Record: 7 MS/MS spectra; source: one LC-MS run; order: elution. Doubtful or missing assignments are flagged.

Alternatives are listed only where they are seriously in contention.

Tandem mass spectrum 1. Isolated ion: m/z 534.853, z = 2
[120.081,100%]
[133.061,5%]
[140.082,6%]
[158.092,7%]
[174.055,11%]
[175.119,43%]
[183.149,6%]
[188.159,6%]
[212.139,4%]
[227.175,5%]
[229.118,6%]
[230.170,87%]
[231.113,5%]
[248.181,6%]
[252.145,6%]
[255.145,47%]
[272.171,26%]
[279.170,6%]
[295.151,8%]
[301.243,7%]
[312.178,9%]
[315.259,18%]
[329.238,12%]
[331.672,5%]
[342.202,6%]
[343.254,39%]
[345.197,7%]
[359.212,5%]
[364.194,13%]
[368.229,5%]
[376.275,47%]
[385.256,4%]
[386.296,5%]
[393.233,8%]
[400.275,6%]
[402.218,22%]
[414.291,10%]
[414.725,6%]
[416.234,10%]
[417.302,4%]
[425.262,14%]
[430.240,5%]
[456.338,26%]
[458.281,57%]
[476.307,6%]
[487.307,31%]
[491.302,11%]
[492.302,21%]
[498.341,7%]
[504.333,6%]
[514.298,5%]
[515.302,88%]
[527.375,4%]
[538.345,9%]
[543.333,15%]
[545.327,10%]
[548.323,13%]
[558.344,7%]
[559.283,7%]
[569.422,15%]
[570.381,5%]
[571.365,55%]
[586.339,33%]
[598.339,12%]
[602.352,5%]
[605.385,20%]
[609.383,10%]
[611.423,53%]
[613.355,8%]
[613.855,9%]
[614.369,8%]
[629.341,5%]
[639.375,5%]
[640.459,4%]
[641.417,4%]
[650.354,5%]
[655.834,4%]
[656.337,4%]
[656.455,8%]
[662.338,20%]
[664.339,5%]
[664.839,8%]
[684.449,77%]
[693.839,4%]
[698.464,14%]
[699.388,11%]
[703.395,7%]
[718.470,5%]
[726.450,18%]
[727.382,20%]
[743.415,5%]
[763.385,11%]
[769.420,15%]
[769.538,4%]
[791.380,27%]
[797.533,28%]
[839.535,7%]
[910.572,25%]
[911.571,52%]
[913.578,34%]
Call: (tmt)-LLVELPR
How sure: less likely
Not ruled out: (tmt)-LLVLEPR (less likely)
The peaks leave doubt about the order of one residue pair.
Peak assignments (first sequence): 175.119 (y1 +R), 272.171 (y2 +P), 385.256 (y3 +L), 514.298 (y4 +E), 726.450 (y6 +LV), 343.254 (b1 +(tmt)-L), 456.338 (b2 +L), 684.449 (b4 +VE), 797.533 (b5 +L), 158.092 (y1-NH3), 255.145 (y2-NH3), 368.229 (y3-NH3), 315.259 (a1), 656.455 (a4), 769.538 (a5), 342.202 (LVE internal), 230.170 (cleaved tag)

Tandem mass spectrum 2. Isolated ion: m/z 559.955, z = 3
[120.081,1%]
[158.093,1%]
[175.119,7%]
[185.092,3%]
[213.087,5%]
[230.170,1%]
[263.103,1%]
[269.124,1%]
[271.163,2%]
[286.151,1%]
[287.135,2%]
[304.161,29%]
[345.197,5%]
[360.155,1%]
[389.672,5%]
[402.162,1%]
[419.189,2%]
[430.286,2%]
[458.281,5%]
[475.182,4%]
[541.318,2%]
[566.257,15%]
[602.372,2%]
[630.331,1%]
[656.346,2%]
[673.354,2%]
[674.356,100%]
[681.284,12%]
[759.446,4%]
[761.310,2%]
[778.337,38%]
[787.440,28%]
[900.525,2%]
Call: (tmt)-DITDIIPDFDER
How sure: almost certain
Peak assignments: 175.119 (y1 +R), 304.161 (y2 +E), 419.189 (y3 +D), 566.257 (y4 +F), 681.284 (y5 +D), 778.337 (y6 +P), 389.672 (y6++), 345.197 (b1 +(tmt)-D), 458.281 (b2 +I), 674.356 (b4 +TD), 787.440 (b5 +I), 900.525 (b6 +I), 158.093 (y1-NH3), 286.151 (y2-H2O), 287.135 (y2-NH3), 402.162 (y3-NH3), 761.310 (y6-NH3), 541.318 (b3-H2O), 656.346 (b4-H2O), 430.286 (a2), 759.446 (a5), 185.092 (PD-CO internal), 213.087 (PD internal), 263.103 (DF internal), 360.155 (PDF internal), 475.182 (PDFD internal), 120.081 (F immonium), 230.170 (cleaved tag)

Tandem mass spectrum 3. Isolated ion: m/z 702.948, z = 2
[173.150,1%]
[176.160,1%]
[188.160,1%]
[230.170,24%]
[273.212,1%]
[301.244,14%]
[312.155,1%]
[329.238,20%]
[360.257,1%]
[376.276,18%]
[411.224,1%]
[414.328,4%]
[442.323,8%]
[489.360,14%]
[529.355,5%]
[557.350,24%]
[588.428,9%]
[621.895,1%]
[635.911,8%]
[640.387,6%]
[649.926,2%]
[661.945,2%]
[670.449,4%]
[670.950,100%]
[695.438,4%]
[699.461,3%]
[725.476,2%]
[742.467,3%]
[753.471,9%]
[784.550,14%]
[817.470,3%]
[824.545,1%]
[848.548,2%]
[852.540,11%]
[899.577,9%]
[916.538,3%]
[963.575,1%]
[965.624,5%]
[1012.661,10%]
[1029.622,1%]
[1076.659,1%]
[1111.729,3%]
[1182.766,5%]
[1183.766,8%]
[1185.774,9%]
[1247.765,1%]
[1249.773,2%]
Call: (tmt)-VIDM(ox)LVIK(tmt)
How sure: almost certain
Peak assignments: 376.276 (y1 +K(tmt)), 489.360 (y2 +I), 588.428 (y3 +V), 848.548 (y5 +M(ox)L), 963.575 (y6 +D), 1076.659 (y7 +I), 329.238 (b1 +(tmt)-V), 442.323 (b2 +I), 557.350 (b3 +D), 817.470 (b5 +M(ox)L), 916.538 (b6 +V), 1029.622 (b7 +I), 784.550 (y5-CH4SO), 899.577 (y6-CH4SO), 1012.661 (y7-CH4SO), 640.387 (b4-CH4SO), 753.471 (b5-CH4SO), 852.540 (b6-CH4SO), 965.624 (b7-CH4SO), 301.244 (a1), 414.328 (a2), 529.355 (a3), 670.950 (prec-CH4SO++), 230.170 (cleaved tag)

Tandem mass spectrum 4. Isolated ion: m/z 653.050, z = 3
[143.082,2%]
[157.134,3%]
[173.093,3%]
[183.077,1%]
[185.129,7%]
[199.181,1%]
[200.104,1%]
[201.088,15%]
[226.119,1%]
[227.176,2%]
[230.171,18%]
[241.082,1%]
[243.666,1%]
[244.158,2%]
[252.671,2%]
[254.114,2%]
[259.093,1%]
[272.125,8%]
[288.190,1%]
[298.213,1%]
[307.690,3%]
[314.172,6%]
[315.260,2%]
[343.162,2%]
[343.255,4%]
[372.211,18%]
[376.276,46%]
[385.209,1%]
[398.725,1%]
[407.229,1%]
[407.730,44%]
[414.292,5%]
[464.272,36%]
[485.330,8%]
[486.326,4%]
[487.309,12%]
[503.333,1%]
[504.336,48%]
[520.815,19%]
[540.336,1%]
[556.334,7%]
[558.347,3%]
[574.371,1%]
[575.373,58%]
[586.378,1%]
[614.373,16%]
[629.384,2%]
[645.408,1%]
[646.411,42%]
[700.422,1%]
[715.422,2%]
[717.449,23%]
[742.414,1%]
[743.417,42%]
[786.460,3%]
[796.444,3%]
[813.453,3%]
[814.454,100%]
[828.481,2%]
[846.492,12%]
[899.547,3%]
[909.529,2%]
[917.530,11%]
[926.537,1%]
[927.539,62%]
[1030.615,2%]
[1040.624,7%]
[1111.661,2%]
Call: (tmt)-IAAEEALLAEAAAQK(tmt)
How sure: almost certain
Peak assignments: 376.276 (y1 +K(tmt)), 504.336 (y2 +Q), 252.671 (y2++), 575.373 (y3 +A), 288.190 (y3++), 646.411 (y4 +A), 717.449 (y5 +A), 846.492 (y6 +E), 917.530 (y7 +A), 1030.615 (y8 +L), 343.255 (b1 +(tmt)-I), 414.292 (b2 +A), 485.330 (b3 +A), 614.373 (b4 +E), 743.417 (b5 +E), 814.454 (b6 +A), 927.539 (b7 +L), 1040.624 (b8 +L), 1111.661 (b9 +A), 486.326 (y2-H2O), 487.309 (y2-NH3), 244.158 (y2-NH3++), 558.347 (y3-NH3), 629.384 (y4-NH3), 700.422 (y5-NH3), 828.481 (y6-H2O), 796.444 (b6-H2O), 909.529 (b7-H2O), 315.260 (a1), 586.378 (a4), 715.422 (a5), 786.460 (a6), 899.547 (a7), 143.082 (AA internal), 157.134 (AL-CO internal), 173.093 (AE-CO internal), 183.077 (AE-H2O internal), 185.129 (AL internal), 199.181 (LL-CO internal), 200.104 (AQ internal), 201.088 (AE internal), 227.176 (LL internal), 241.082 (EE-H2O internal), 254.114 (AAE-H2O internal), 259.093 (EE internal), 272.125 (AAE internal), 298.213 (ALL internal), 314.172 (EAL internal), 343.162 (AEAA internal), 385.209 (LAEA internal), 230.171 (cleaved tag)

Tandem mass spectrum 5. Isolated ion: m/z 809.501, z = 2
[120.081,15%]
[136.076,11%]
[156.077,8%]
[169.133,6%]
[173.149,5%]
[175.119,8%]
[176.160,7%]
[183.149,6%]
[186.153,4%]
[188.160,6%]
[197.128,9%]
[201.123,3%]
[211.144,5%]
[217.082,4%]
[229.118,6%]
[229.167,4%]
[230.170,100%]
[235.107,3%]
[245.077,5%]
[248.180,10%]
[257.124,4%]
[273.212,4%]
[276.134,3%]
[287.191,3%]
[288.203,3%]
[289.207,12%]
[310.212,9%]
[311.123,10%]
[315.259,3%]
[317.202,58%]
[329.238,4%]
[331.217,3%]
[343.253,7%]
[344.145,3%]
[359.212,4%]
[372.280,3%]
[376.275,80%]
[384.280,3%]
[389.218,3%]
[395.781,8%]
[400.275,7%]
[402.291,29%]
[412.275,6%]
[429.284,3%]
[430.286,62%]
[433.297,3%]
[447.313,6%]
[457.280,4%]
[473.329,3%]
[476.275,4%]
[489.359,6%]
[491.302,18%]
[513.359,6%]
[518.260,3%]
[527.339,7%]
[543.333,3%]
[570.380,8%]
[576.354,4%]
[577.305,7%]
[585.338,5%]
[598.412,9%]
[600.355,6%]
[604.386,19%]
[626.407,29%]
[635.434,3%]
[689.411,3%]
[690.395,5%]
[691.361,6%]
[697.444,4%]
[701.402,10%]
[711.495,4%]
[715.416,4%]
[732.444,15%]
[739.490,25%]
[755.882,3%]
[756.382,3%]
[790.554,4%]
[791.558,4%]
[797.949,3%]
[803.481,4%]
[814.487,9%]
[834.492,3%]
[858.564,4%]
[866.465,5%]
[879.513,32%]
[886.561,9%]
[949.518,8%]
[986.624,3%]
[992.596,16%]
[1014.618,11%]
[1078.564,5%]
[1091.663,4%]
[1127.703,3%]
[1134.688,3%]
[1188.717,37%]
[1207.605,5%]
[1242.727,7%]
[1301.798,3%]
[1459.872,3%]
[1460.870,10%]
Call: (tmt)-SLPVFIVADAK(tmt)
How sure: less likely
Not ruled out: (tmt)-SPLVIFVADAK(tmt) (less likely)
Peak assignments (first sequence): 376.275 (y1 +K(tmt)), 447.313 (y2 +A), 732.444 (y5 +VAD), 992.596 (y7 +FI), 1091.663 (y8 +V), 1188.717 (y9 +P), 1301.798 (y10 +L), 317.202 (b1 +(tmt)-S), 430.286 (b2 +L), 527.339 (b3 +P), 626.407 (b4 +V), 886.561 (b6 +FI), 1242.727 (b10), 715.416 (y5-NH3), 412.275 (b2-H2O), 289.207 (a1), 402.291 (a2), 598.412 (a4), 858.564 (a6), 169.133 (PV-CO internal), 183.149 (LP-CO internal), 197.128 (PV internal), 211.144 (LP internal), 310.212 (LPV internal), 457.280 (LPVF internal), 120.081 (F immonium), 230.170 (cleaved tag)

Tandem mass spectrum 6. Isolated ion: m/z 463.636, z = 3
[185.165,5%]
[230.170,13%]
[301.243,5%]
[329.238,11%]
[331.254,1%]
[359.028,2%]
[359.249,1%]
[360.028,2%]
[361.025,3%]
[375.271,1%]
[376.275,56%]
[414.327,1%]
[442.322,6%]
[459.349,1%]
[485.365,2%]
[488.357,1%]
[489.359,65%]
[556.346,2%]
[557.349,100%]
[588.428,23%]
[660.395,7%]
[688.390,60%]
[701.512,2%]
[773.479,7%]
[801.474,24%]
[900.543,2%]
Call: (tmt)-VIDMLVIK(tmt)
How sure: almost certain
Peak assignments: 376.275 (y1 +K(tmt)), 489.359 (y2 +I), 588.428 (y3 +V), 701.512 (y4 +L), 329.238 (b1 +(tmt)-V), 442.322 (b2 +I), 557.349 (b3 +D), 688.390 (b4 +M), 801.474 (b5 +L), 900.543 (b6 +V), 359.249 (y1-NH3), 301.243 (a1), 414.327 (a2), 660.395 (a4), 773.479 (a5), 230.170 (cleaved tag)

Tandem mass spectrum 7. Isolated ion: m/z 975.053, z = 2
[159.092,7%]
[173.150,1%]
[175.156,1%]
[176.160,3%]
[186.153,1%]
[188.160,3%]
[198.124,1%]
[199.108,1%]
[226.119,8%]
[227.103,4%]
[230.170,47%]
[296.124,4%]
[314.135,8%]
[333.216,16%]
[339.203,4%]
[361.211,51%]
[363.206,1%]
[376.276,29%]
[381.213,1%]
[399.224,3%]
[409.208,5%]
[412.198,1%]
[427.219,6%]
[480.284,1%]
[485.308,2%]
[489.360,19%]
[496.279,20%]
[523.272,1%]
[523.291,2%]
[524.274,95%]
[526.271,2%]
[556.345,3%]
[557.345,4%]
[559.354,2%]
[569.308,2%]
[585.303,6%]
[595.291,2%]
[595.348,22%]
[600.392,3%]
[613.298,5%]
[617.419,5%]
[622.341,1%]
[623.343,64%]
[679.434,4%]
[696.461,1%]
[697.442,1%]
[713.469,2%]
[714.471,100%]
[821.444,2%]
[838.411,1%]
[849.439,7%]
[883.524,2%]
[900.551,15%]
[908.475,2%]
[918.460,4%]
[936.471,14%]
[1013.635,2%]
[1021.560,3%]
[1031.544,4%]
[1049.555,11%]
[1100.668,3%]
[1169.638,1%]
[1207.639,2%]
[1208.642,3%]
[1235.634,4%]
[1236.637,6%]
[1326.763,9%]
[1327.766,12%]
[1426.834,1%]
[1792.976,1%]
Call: (tmt)-MYVPESLWPQIK(tmt)
How sure: almost certain
Peak assignments: 376.276 (y1 +K(tmt)), 489.360 (y2 +I), 617.419 (y3 +Q), 714.471 (y4 +P), 900.551 (y5 +W), 1013.635 (y6 +L), 1100.668 (y7 +S), 1326.763 (y9 +PE), 361.211 (b1 +(tmt)-M), 524.274 (b2 +Y), 623.343 (b3 +V), 849.439 (b5 +PE), 936.471 (b6 +S), 1049.555 (b7 +L), 1235.634 (b8 +W), 600.392 (y3-NH3), 696.461 (y4-H2O), 697.442 (y4-NH3), 883.524 (y5-NH3), 918.460 (b6-H2O), 1031.544 (b7-H2O), 333.216 (a1), 496.279 (a2), 595.348 (a3), 821.444 (a5), 908.475 (a6), 1021.560 (a7), 1207.639 (a8), 198.124 (PQ-CO internal), 199.108 (PE-CO internal), 226.119 (PQ internal), 227.103 (PE internal), 296.124 (PES-H2O internal), 314.135 (PES internal), 339.203 (PQI internal), 412.198 (WPQ internal), 427.219 (PESL internal), 613.298 (PESLW internal), 159.092 (W immonium), 230.170 (cleaved tag), 1208.642 (a8 iso1), 1236.637 (b8 iso1), 1327.766 (y9 iso1)

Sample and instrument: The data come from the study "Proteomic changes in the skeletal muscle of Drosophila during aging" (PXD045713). The sample under study is from Drosophila melanogaster. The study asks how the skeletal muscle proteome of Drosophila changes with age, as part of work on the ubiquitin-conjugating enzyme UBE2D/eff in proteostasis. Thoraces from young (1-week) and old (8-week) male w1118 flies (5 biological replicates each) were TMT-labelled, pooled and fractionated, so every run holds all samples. The sample: run type: fraction series; strain: w1118; material: thorax (skeletal muscle), male; mixed conditions: age 1 week and 8 weeks; fraction: 12. The proteins underwent trypsin digestion. Acquisition details: instrument Orbitrap Fusion, fragmentation HCD.